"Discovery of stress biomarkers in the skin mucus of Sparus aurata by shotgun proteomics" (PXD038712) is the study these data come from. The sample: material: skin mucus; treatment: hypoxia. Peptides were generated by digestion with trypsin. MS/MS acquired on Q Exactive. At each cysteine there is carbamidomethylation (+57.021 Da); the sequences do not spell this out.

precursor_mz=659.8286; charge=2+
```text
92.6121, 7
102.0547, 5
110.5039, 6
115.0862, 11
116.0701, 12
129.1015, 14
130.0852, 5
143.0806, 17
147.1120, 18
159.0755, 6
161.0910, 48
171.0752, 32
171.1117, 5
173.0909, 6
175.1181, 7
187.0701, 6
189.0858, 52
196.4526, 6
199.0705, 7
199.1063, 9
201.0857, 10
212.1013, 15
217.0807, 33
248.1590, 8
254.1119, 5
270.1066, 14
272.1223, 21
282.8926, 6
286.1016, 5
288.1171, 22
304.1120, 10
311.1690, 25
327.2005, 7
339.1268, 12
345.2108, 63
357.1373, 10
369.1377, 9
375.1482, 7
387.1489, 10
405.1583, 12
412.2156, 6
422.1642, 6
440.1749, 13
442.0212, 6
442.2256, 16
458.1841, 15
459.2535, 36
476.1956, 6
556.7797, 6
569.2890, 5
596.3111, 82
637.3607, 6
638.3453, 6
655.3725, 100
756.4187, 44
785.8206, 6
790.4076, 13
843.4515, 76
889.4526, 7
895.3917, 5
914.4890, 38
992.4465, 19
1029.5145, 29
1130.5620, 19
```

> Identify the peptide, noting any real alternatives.
TSTDASTPVNPTK - 0.99

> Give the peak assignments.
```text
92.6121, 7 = ?
102.0547, 5 = ?
110.5039, 6 = ?
115.0862, 11 = ?
116.0701, 12 = ?
129.1015, 14 = y1-H2O
130.0852, 5 = y1-NH3
143.0806, 17 = ?
147.1120, 18 = y1
159.0755, 6 = int. AS
161.0910, 48 = a2
171.0752, 32 = b2-H2O
171.1117, 5 = int. TP-CO
173.0909, 6 = ?
175.1181, 7 = ?
187.0701, 6 = int. DA
189.0858, 52 = b2
196.4526, 6 = ?
199.0705, 7 = int. TD-H2O
199.1063, 9 = int. TP
201.0857, 10 = ?
212.1013, 15 = int. NP
217.0807, 33 = int. TD
248.1590, 8 = y2
254.1119, 5 = ?
270.1066, 14 = int. TDA-H2O
272.1223, 21 = b3-H2O
282.8926, 6 = ?
286.1016, 5 = int. STD-H2O
288.1171, 22 = int. TDA
304.1120, 10 = int. STD
311.1690, 25 = int. PVN
327.2005, 7 = y3-H2O
339.1268, 12 = ?
345.2108, 63 = y3
357.1373, 10 = ?
369.1377, 9 = ?
375.1482, 7 = int. STDA
387.1489, 10 = b4-H2O
405.1583, 12 = b4
412.2156, 6 = int. TPVN
422.1642, 6 = ?
440.1749, 13 = ?
442.0212, 6 = ?
442.2256, 16 = y4-NH3
458.1841, 15 = b5-H2O
459.2535, 36 = y4
476.1956, 6 = b5
556.7797, 6 = y11-H2O^2+
569.2890, 5 = ?
596.3111, 82 = ?
637.3607, 6 = y6-H2O
638.3453, 6 = y6-NH3
655.3725, 100 = y6
756.4187, 44 = y7
785.8206, 6 = ?
790.4076, 13 = ?
843.4515, 76 = y8
889.4526, 7 = ?
895.3917, 5 = ?
914.4890, 38 = y9
992.4465, 19 = ?
1029.5145, 29 = y10
1130.5620, 19 = y11
```

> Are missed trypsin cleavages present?
None.

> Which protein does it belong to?
Family with sequence similarity 83 member G (FAM83G, A0A671V3V3), residues 496 to 508.

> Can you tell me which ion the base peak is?
m/z 655.3725 is assigned as y6, that is, the last 6 residues (PVNPTK), charge 1+.

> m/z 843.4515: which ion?
The peak at m/z 843.4515 belongs to y8, i.e. the last 8 residues (STPVNPTK), charge 1+.